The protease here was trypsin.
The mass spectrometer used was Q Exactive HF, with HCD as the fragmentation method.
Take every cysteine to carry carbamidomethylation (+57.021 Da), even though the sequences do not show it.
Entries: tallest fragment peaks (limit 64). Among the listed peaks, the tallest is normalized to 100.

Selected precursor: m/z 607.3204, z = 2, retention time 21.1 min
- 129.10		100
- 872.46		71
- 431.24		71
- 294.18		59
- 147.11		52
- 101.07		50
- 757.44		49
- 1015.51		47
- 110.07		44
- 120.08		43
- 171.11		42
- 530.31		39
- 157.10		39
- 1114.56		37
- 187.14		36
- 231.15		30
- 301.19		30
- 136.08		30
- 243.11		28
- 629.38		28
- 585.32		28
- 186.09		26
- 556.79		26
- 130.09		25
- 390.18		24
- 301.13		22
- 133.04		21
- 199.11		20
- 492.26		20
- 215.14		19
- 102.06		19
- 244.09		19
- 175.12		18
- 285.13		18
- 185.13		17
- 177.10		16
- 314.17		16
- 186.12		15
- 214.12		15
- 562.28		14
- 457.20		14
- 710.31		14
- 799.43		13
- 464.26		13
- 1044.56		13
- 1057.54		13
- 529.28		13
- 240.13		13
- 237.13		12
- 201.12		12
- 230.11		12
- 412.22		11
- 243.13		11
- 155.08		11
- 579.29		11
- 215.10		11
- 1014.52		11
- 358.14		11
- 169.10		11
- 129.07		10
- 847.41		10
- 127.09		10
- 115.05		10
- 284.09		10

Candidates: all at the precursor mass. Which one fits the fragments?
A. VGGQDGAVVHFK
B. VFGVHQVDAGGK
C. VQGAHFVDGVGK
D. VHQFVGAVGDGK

Choice A, VGGQDGAVVHFK. Series b and y, matched ions: 13 for A, 2 for B, 2 for C and 3 for D.

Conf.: near certain, 99%
Peak annotations: 101.07 (immonium Q), 110.07 (immonium H), 115.05 (internal GG), 120.08 (immonium F), 129.07 (internal GA), 129.10 (a2), 130.09 (y1-NH3), 147.11 (y1), 157.10 (b2), 171.11 (internal AV), 186.09 (internal GQ), 186.12 (a3), 214.12 (b3), 237.13 (internal VH), 243.11 (internal GGQ), 244.09 (internal QD), 285.13 (internal HF), 294.18 (y2), 358.14 (internal GGQD), 431.24 (y3), 457.20 (b5), 492.26 (y9-NH3^2+), 529.28 (y10^2+), 530.31 (y4), 629.38 (y5), 757.44 (y7), 872.46 (y8), 1057.54 (y10), 1114.56 (y11)